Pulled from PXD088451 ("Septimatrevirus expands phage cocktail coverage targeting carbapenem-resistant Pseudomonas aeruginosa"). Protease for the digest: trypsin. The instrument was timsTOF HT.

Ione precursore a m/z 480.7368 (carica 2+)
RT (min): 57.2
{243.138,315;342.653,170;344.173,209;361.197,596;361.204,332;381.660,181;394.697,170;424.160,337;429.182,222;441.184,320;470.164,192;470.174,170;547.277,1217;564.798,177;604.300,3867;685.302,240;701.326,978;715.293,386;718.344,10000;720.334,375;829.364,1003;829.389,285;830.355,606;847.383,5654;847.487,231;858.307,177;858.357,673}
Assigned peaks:
* 361.197 = y2 +WR
* 547.277 = y3 +W
* 604.300 = y4 +G
* 718.344 = y5 +N
* 847.383 = y6 +E
* 243.138 = b2 +LE
* 344.173 = y2-NH3
* 701.326 = y5-NH3
* 829.364 = y6-H2O
* 830.355 = y6-NH3
Candidate: LENGWWR
Certainty: very high
Chemical formula: C45H61N13O11
Calculated monoisotopic mass: 959.4613 Da
Intensity explained: 84%
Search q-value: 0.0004
From protein: Uncharacterized protein (A0A6M4B741)
Location: 326-332
Order not fixed by the main ion series: W6-R7